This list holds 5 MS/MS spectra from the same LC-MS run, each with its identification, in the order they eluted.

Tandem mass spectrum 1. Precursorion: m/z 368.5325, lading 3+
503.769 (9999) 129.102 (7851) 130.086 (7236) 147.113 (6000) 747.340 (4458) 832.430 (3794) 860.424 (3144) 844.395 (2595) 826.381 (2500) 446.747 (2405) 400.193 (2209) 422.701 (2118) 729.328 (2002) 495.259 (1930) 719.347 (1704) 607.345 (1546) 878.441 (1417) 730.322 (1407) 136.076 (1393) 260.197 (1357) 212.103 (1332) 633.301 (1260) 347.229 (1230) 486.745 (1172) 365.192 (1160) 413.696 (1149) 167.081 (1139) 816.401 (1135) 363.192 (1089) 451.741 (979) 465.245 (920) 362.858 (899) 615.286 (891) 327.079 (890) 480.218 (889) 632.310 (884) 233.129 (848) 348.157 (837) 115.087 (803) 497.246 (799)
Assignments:
* 129.10 = y1-H2O
* 130.09 = y1-NH3
* 136.08 = Y immonium
* 147.11 = y1
* 212.10 = b2
* 260.20 = y2
* 347.23 = y3
* 348.16 = internal PYS
* 362.86 = precursor-NH3+++
* 363.19 = precursor-NH3+++ isotope
* 400.19 = internal NER
* 413.70 = b7-H2O++
* 422.70 = b7++
* 446.75 = y7++
* 480.22 = b4-NH3
* 495.26 = y8-NH3++
* 497.25 = b4
* 503.77 = y8++
* 607.35 = y5
* 816.40 = a7
* 826.38 = b7-H2O
* 844.40 = b7
Best hit: PNERPYSLK
Reliability: confident
PTMs: none

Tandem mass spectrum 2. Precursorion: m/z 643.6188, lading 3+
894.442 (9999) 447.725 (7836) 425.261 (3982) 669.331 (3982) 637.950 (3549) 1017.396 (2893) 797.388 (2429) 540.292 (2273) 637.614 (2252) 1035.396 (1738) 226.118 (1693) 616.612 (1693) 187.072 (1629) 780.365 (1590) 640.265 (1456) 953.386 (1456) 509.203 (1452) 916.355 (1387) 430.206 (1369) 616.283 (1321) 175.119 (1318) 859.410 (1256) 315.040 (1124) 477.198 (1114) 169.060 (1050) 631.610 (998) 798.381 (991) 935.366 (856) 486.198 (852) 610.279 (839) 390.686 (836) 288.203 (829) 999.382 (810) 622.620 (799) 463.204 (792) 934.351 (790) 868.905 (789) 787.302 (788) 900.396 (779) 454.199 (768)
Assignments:
* 169.06 = b2-H2O
* 175.12 = y1
* 187.07 = b2
* 226.12 = internal PQ
* 288.20 = y2
* 390.69 = y6-NH3++
* 425.26 = y3
* 447.73 = y7++
* 509.20 = b9-H2O++
* 540.29 = y4
* 637.61 = precursor-H2O+++
* 637.95 = precursor-H2O+++ isotope
* 640.27 = b6-H2O
* 669.33 = y5
* 780.37 = y6-NH3
* 787.30 = b7-H2O
* 797.39 = y6
* 894.44 = y7
* 900.40 = y15++
* 916.36 = b8-H2O
* 934.35 = b8
* 1017.40 = b9-H2O
* 1035.40 = b9
Best hit: EGGEERM(ox)ETPQEDHLR
Reliability: confident
PTMs: oxidation on M7

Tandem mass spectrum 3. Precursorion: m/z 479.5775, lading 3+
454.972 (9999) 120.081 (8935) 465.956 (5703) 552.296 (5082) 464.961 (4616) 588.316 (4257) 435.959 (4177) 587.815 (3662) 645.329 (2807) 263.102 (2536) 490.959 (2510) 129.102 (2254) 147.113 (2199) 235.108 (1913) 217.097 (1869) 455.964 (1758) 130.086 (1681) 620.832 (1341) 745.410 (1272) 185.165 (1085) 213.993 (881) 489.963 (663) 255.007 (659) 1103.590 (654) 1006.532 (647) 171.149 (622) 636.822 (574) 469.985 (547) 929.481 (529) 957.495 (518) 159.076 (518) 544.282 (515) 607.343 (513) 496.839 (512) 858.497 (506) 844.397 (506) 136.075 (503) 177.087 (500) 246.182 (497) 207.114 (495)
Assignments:
* 120.08 = F immonium
* 129.10 = y1-H2O
* 130.09 = y1-NH3
* 136.08 = Y immonium
* 147.11 = y1
* 235.11 = a2
* 263.10 = b2
* 552.30 = y9++
* 587.82 = y10++
* 588.32 = y10++ isotope
* 607.34 = y5
* 645.33 = y11++
* 1006.53 = y8
* 1103.59 = y9
Best hit: FDAPNERPYSLK
Reliability: confident
PTMs: none

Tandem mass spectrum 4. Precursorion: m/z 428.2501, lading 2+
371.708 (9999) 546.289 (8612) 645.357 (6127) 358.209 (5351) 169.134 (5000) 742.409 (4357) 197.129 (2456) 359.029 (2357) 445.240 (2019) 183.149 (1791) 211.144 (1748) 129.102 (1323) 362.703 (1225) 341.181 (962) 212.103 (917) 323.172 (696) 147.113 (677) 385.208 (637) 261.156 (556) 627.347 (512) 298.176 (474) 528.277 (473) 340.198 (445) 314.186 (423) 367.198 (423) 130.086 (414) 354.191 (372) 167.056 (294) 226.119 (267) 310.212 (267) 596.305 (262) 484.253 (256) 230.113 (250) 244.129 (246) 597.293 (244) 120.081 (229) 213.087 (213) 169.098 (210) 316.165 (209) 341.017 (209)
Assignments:
* 129.10 = y1-H2O
* 130.09 = y1-NH3
* 147.11 = y1
* 169.13 = internal PV-CO
* 183.15 = a2
* 197.13 = internal PV
* 211.14 = b2
* 212.10 = internal PN
* 244.13 = y2-NH3
* 261.16 = y2
* 298.18 = internal PVT
* 310.21 = b3
* 340.20 = y3-H2O
* 341.18 = y3-NH3
* 358.21 = y3
* 362.70 = y7-H2O++
* 371.71 = y7++
* 385.21 = internal PVTS
* 445.24 = y4
* 528.28 = y5-H2O
* 546.29 = y5
* 596.31 = internal PVTSPN
* 627.35 = y6-H2O
* 645.36 = y6
* 742.41 = y7
Best hit: LPVTSPNK
Reliability: confident
PTMs: none

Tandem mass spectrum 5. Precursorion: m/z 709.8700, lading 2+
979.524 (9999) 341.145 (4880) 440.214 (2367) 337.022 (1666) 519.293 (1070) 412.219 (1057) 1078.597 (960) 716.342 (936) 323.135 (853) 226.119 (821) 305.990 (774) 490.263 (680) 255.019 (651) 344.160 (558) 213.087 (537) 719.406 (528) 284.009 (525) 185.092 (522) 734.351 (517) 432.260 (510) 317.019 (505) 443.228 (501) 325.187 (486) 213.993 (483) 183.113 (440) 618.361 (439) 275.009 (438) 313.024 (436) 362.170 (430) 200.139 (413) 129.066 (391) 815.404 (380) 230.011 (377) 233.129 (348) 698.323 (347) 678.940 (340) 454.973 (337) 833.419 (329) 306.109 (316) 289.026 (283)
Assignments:
* 185.09 = a2
* 213.09 = b2
* 226.12 = internal PQ
* 323.14 = b3-H2O
* 325.19 = internal PQV
* 341.15 = b3
* 344.16 = internal PYT-H2O
* 362.17 = internal PYT
* 412.22 = a4
* 432.26 = y3
* 440.21 = b4
* 490.26 = y8++
* 519.29 = y4
* 618.36 = y5
* 719.41 = y6
* 734.35 = internal PYTVSW
* 979.52 = y8
* 1078.60 = y9
Best hit: DPQVPYTVSWVK
Reliability: confident
PTMs: none

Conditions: Taxon: Homo sapiens. Fragmentation mode: HCD.